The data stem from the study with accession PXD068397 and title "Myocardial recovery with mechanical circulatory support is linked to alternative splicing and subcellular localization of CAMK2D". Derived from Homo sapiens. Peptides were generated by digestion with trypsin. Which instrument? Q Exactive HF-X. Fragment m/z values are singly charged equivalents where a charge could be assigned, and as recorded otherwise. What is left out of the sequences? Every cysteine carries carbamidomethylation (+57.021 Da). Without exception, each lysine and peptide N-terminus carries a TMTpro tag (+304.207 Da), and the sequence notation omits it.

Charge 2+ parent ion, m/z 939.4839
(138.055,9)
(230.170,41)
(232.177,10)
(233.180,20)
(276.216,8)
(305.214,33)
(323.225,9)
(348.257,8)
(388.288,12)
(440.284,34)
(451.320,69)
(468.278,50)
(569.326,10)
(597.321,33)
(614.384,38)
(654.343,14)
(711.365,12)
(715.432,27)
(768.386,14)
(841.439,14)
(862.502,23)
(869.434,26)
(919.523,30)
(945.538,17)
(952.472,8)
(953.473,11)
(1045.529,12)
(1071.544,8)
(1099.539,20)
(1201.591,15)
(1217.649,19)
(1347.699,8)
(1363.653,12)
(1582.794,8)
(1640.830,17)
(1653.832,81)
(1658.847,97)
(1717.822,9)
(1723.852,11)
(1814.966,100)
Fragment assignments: y1 +K (451.320); y2 +Y (614.384); y3 +T (715.432); y4 +F (862.502); b1 +Y (468.278); b2 +E (597.321); b3 +G (654.343); b4 +G (711.365); b5 +G (768.386); b6 +T (869.434); y5-CH4SO (945.538); y9-CH4SO (1217.649); b7-CH4SO (952.472); b8-CH4SO (1099.539); b10-CH4SO (1363.653); a1 (440.284); a2 (569.326); a6 (841.439); intact tag (305.214)
Top hit: YEGGGTM(+15.99)FTYK - 99%
Molecular formula: C73[13C]14H130N14[15N]4O25S
Calculated monoisotopic mass: 1876.9526 Da
Error: +0.3 ppm
Backbone bonds with an ion: 10 of 10
Protein: Thrombospondin type-1 domain-containing protein 4 (THSD4, Q6ZMP0)
Protein positions: 475-485
Organism: Homo sapiens
Measured neutral mass: 1876.953 Da